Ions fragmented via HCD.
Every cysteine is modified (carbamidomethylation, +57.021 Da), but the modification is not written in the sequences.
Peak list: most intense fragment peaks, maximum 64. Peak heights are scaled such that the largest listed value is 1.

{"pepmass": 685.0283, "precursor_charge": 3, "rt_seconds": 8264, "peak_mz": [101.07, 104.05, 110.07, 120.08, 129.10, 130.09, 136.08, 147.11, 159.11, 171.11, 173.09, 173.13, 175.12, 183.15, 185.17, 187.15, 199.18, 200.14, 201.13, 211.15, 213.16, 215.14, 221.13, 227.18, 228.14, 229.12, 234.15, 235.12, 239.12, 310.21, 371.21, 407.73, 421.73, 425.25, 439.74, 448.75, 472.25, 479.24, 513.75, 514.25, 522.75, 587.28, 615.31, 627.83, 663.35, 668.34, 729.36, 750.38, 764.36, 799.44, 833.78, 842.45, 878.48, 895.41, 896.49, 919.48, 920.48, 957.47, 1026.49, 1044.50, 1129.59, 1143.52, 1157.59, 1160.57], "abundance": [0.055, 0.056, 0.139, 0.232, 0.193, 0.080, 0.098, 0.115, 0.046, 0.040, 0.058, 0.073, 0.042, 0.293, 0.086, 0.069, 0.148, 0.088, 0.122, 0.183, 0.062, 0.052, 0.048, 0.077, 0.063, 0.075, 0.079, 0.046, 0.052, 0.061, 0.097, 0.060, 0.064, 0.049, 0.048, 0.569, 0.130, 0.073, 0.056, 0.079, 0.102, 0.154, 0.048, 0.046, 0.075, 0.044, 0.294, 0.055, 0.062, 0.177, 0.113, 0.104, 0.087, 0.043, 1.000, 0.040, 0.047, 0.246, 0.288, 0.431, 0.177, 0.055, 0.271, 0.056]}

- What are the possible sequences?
  1. N(+0.98)LRETNLDSLPLVDTHSK (confidence 0.95)

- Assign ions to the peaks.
  - H immonium, 110.07
- y1-H2O, 129.10
- y1-NH3, 130.09
- y1, 147.11
- internal LP-CO, 183.15
- internal LV-CO, 185.17
- internal NL-CO, 200.14
- a2, 201.13
- internal LP, 211.15
- internal LV, 213.16
- internal NL, 228.14
- b2, 229.12
- y2, 234.15
- internal TH, 239.12
- internal PLV, 310.21
- y3, 371.21
- b7 2+, 421.73
- internal PLVD, 425.25
- y8-H2O 2+, 439.74
- y8 2+, 448.75
- y4, 472.25
- b8 2+, 479.24
- b9-H2O 2+, 513.75
- b9 2+, 522.75
- y5, 587.28
- b5, 615.31
- b11 2+, 627.83
- internal PLVDTH, 663.35
- y6-H2O, 668.34
- b6, 729.36
- y7, 799.44
- b7, 842.45
- y8-H2O, 878.48
- y8, 896.49
- b8, 957.47
- b9-H2O, 1026.49
- b9, 1044.50
- a10, 1129.59
- b10, 1157.59

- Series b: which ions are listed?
  b2, b5, b6, b7, b8, b9, b10 and b11.